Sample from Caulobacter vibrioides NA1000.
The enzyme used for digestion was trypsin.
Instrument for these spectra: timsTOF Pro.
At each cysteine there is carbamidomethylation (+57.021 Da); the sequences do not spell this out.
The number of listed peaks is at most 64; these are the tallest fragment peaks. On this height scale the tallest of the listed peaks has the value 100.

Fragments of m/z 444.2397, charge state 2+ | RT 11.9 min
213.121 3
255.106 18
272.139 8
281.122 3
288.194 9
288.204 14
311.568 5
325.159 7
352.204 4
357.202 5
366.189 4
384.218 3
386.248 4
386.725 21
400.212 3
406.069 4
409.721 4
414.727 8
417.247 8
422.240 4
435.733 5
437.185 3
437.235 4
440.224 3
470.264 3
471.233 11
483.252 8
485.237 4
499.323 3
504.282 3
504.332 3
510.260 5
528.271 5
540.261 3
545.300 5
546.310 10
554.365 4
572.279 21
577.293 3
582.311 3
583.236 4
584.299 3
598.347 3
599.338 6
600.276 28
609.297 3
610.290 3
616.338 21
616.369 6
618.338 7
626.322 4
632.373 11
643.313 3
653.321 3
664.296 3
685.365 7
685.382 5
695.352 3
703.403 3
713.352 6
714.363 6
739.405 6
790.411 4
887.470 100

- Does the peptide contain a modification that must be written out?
  No, there is none to report.

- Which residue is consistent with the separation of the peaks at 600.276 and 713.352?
  Gap: 113.076 | Match: leucine or isoleucine (L/I) | Residue mass: 113.084

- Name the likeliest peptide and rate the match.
  DRAQELR
Reliability: almost certain
Alternatives: nothing close

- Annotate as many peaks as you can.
  255.106: b2-NH3, 272.139: b2, 288.204: y2, 325.159: b3-H2O, 386.725: y6++, 400.212: y3-NH3, 417.247: y3, 435.733: precursor-NH3++, 471.233: b4, 528.271: y4-NH3, 545.300: y4, 572.279: a5, 600.276: b5, 616.338: y5, 685.365: a6, 695.352: b6-H2O, 713.352: b6, 887.470: precursor

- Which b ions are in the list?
  b2, b4, b5 and b6.

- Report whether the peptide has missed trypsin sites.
  The missed-cleavage count is 1, with no cut after R2.